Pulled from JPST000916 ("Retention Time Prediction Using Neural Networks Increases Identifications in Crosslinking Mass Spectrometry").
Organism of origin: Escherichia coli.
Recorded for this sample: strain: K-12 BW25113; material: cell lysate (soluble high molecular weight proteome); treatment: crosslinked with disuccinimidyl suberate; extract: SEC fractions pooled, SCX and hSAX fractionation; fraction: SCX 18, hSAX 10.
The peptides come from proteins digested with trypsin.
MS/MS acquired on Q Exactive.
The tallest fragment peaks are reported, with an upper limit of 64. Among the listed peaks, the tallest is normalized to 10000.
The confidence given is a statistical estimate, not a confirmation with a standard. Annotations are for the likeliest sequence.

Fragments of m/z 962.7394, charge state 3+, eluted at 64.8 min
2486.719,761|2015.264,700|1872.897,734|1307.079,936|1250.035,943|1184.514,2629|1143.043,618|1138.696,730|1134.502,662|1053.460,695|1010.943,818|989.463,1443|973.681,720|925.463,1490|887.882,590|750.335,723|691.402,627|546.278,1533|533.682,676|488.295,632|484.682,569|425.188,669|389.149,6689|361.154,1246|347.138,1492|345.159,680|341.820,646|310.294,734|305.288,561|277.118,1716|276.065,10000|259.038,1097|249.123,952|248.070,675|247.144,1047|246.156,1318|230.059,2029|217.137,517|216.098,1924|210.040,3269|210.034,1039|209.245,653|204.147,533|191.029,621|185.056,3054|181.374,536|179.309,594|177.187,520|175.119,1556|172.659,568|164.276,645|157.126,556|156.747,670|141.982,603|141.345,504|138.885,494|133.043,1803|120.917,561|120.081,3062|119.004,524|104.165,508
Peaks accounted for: y1 (175.119); y2 (246.156); y4 (546.278); y6 (750.335); y9 (1053.460); y15^2 (887.882); y17^2 (1010.943); b2 (276.065); b3 (389.149); y9-CH4SO (989.463); a1 (133.043); a2 (248.070); a3 (361.154); int TN (216.098); int VF (247.144); int FT (249.123); int FE (277.118); int NMV (345.159); int MTN (347.138); immonium F (120.081)
Peptide call: C(+57.02)DLMTNMVFEFTDTQGVM(+15.99)GM(+15.99)HYAR
Conf.: 90%
Lower-ranked matches: none
Formula: C121H184N32O40S5; Mass error: +0.4 ppm; Intensity explained: 53%; Bond coverage: 9 of 23; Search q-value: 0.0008; Protein: Glycine--tRNA ligase beta subunit (glyS, P67031); Observed mass: 2885.196 Da